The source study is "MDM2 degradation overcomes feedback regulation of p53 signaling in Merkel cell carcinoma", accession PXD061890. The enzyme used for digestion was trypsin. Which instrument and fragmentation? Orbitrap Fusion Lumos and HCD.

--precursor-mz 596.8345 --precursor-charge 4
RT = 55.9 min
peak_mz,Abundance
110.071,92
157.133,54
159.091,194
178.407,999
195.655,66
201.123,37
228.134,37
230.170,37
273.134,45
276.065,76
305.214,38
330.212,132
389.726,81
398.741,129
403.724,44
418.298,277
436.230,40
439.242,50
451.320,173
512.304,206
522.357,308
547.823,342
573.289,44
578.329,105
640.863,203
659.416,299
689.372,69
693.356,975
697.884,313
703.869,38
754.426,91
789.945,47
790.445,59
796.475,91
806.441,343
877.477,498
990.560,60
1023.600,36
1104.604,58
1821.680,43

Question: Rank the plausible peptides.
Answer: [TMTpro]-IC[Carbamidomethyl]DIAINWAGGLHHAK[TMTpro]
Confidence in the match: 99%

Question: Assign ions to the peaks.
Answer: 451.320 y1 | 522.357 y2 | 659.416 y3 | 330.212 y3^2 | 796.475 y4 | 398.741 y4^2 | 1023.600 y7 | 512.304 y7^2 | 547.823 y8^2 | 640.863 y9^2 | 697.884 y10^2 | 754.426 y11^2 | 789.945 y12^2 | 418.298 b1 | 578.329 b2 | 693.356 b3 | 806.441 b4 | 877.477 b5 | 990.560 b6 | 1104.604 b7 | 689.372 y10-NH3^2 | 228.134 int(IN) | 276.065 int(C[Carbamidomethyl]D) | 110.071 immonium H | 159.091 immonium W | 305.214 cleaved tag | 790.445 y12^2 M+1